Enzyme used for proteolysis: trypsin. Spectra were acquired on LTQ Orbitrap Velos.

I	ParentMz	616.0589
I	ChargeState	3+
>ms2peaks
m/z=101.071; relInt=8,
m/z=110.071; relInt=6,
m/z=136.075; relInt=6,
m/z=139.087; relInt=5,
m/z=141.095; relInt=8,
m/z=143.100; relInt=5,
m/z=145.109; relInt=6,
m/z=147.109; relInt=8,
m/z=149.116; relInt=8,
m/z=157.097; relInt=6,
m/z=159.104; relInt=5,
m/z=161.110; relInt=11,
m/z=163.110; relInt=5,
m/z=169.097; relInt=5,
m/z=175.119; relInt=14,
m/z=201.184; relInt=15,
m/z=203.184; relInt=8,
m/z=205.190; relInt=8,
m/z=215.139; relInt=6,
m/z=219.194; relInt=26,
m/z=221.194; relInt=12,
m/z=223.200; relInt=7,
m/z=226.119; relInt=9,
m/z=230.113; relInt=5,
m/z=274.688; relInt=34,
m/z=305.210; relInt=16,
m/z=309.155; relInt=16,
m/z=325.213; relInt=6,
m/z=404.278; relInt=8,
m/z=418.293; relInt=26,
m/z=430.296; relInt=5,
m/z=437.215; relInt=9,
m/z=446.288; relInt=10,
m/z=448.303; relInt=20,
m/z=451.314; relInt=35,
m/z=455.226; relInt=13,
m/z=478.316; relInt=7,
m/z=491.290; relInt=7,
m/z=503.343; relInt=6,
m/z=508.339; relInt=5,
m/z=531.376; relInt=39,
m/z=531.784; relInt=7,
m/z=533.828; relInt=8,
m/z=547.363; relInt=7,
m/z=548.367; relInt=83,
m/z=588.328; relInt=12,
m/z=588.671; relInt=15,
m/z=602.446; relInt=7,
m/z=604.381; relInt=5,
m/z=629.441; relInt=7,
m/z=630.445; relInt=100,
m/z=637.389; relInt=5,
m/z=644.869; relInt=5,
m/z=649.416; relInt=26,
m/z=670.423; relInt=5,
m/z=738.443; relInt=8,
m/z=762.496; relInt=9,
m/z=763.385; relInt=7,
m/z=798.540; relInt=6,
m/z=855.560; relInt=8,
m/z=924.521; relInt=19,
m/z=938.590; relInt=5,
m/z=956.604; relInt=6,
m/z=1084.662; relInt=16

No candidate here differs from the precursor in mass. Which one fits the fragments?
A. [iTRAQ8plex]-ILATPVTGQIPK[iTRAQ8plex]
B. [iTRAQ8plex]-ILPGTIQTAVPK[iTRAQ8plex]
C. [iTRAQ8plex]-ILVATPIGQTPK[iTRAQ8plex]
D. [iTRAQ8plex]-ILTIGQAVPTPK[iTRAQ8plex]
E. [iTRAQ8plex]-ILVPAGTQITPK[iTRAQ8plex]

E: [iTRAQ8plex]-ILVPAGTQITPK[iTRAQ8plex]. Count the b and y ions that match: 5 for A, 5 for B, 8 for C, 7 for D and 13 for E.

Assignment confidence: high
Interpreted peaks: Q immonium 101.07, internal-PA 169.10, internal-IT 215.14, internal-PAG 226.12, internal-TQ 230.11, y2++ 274.69, intact tag 305.21, y3++ 325.21, b1+ 418.29, y1+ 451.31, internal-PAGTQ 455.23, b2+ 531.38, y2+ 548.37, a3+ 602.45, b3+ 630.45, y3+ 649.42, y4+ 762.50, b5+ 798.54, b6+ 855.56, b7-H2O+ 938.59, b7+ 956.60, b8+ 1084.66